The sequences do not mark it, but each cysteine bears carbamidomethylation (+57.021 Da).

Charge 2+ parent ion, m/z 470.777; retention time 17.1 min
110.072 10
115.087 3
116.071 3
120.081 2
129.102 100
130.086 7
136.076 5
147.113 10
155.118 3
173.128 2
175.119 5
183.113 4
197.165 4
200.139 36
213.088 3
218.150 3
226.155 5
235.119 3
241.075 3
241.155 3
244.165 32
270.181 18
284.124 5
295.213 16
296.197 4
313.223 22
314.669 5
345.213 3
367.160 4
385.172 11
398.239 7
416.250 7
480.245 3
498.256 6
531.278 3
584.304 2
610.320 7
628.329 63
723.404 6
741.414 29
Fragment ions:
y3 +QVV: 345.213
y4 +A: 416.250
y5 +D: 531.278
y6 +P: 628.329
y7 +L: 741.414
b2 +KA: 200.139
b3 +L: 313.223
y4-18: 398.239
y6-18: 610.320
y7-18: 723.404
b2-17: 183.113
b3-18: 295.213
b3-17: 296.197
int. PD: 213.088
int. PDA: 284.124
Proposed peptide: KALPDAQVV (confidence 40%); AKLPPVCR (confidence 20%); KALDPAQVV (confidence 15%)

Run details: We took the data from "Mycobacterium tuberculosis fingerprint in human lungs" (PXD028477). The study covers Homo sapiens and Mycobacterium tuberculosis H37Rv. Recorded for this sample: material: exhaled breath condensate; extract: total protein, trypsin digest. Proteins were cut into peptides with trypsin. Source instrument: Q Exactive HF-X.